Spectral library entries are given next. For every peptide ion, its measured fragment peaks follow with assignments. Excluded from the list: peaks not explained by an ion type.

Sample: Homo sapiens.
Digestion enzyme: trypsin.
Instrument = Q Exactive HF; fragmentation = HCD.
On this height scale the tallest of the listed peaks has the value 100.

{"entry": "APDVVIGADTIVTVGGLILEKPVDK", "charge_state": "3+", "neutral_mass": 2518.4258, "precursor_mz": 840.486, "ions": [[129.102,26,"y(1)-H2O"],[130.086,13,"y(1)-NH3"],[141.102,19,"a(2)"],[147.113,23,"y(1)"],[169.097,28,"b(2)"],[213.087,51,"internal-PD"],[215.139,12,"internal-TI"],[262.139,12,"y(2)"],[270.180,13,"internal-VIG"],[284.124,69,"b(3)"],[284.197,19,"internal-GLI"],[312.155,53,"internal-PDV"],[355.197,59,"a(4)"],[383.192,68,"b(4)"],[411.223,35,"internal-PDVV"],[440.249,11,"y(4)-H2O"],[454.267,44,"a(5)"],[458.260,70,"y(4)"],[482.260,57,"b(5)"],[567.348,16,"a(6)"],[586.356,36,"y(5)"],[595.344,21,"b(6)"],[652.364,17,"b(7)"],[715.398,24,"y(6)"],[828.480,36,"y(7)"],[832.507,14,"y(16)-H2O++"],[939.475,22,"b(10)"],[941.565,27,"y(8)"],[963.051,44,"y(19)++"],[1019.598,29,"y(20)++"],[1020.092,45,"y(20)++ isotope"],[1052.561,13,"b(11)"],[1069.123,16,"y(21)++"],[1111.667,29,"y(10)"],[1168.694,100,"y(11)"],[1234.663,13,"b(13)-H2O"],[1267.761,29,"y(12)"],[1368.807,56,"y(13)"],[1467.875,35,"y(14)"]]}
Match confidence: 99%